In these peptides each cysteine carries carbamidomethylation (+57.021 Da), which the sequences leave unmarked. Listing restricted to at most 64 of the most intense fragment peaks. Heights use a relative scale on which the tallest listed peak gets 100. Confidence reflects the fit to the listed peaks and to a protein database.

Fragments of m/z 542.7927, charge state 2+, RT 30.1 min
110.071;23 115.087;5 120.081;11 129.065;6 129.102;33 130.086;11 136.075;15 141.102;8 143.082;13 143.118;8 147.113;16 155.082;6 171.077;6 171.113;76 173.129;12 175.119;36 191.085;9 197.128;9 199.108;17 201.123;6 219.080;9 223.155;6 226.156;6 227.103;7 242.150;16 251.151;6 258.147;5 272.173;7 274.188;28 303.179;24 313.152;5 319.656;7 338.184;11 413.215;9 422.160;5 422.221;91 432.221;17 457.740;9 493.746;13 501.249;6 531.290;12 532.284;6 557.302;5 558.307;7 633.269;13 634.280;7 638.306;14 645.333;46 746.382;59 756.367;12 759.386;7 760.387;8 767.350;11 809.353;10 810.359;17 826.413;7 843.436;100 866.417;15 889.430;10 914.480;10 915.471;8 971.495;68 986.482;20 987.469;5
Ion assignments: internal GA = 129.065 | a2 = 143.118 | b2 = 171.113 | y1 = 175.119 | internal PT = 199.108 | b3 = 242.150 | y2 = 303.179 | internal PTN = 313.152 | y7-H2O²⁺ = 413.215 | y7²⁺ = 422.221 | y3 = 432.221 | y8²⁺ = 457.740 | y4 = 531.290 | y5 = 645.333 | y6 = 746.382 | y7-NH3 = 826.413 | y7 = 843.436 | y8 = 914.480 | y9 = 971.495
Proposed peptide: IGAPTNVEQR
Chance of being right: 0.99
Modifications: none | Elemental formula: C45H77N15O16 | Mass error: +3.3 ppm | Explained intensity: 57% | Bond coverage: 9 of 9 | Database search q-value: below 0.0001 | Taxon: Zalophus californianus | Order taken from the database: none

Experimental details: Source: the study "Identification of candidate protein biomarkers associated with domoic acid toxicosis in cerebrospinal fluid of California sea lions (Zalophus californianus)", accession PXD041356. Sample source (organism): Zalophus californianus. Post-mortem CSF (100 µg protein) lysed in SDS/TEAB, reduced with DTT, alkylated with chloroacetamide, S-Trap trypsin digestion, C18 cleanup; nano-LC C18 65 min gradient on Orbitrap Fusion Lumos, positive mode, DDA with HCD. Cleavage enzyme: trypsin. Acquisition instrument: Orbitrap Fusion Lumos.